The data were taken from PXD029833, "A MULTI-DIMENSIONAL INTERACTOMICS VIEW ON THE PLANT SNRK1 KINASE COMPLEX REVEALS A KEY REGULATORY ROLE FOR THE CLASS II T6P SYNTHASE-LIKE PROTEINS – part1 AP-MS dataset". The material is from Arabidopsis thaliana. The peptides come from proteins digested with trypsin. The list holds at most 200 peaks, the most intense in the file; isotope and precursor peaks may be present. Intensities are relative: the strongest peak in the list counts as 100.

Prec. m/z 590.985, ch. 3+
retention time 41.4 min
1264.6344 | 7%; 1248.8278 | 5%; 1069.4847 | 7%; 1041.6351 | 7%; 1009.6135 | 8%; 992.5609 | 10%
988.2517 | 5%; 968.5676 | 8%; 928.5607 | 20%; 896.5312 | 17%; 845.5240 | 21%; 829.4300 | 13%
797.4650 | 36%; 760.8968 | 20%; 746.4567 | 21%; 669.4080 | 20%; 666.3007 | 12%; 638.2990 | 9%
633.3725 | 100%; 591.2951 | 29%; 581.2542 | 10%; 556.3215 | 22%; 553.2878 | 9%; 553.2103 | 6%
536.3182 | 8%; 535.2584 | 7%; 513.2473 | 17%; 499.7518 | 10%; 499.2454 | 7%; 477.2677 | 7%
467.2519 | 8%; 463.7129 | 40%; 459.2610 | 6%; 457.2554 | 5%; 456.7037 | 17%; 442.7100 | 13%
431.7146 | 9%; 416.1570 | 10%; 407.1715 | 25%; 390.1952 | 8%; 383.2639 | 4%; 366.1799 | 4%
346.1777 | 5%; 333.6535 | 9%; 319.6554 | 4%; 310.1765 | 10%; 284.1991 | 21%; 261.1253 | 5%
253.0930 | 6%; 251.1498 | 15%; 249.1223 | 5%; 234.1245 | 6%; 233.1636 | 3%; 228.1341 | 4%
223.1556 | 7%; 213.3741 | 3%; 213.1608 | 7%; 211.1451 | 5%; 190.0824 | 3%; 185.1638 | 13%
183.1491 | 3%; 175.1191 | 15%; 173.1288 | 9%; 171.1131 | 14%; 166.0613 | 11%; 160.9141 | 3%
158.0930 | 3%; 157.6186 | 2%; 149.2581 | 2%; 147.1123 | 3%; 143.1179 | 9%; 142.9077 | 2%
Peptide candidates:
1) IHDYHLM(+15.99)VLPTFLR (near certain)
Mods: oxidation on M7; Calculated mass: 1769.9287 Da; Share of listed intensity explained: 50%; Backbone bonds with an ion: 10 of 13; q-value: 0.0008; Neutral mass: 1769.933 Da; Termini: one end was not made by the enzyme
Peak assignments: y1-NH3 at 158.0930; y1 at 175.1191; internal-LP-CO at 183.1491; internal-VL-CO at 185.1638; internal-LP at 211.1451; internal-VL at 213.1608; a2 at 223.1556; internal-TF at 249.1223; b2 at 251.1498; internal-HD at 253.0930; internal-LM(+15.99) at 261.1253; b5^2 at 333.6535; internal-PTF at 346.1777; b3 at 366.1799; b6^2 at 390.1952; internal-HDY at 416.1570; internal-LPTF at 459.2610; b7^2 at 463.7129; b8^2 at 513.2473; y4 at 536.3182; y13^3 at 553.2878; y5 at 633.3725; b5 at 666.3007; y6 at 746.4567; y12^2 at 760.8968; y13^2 at 829.4300; y7 at 845.5240; y8-CH4SO at 928.5607; y8 at 992.5609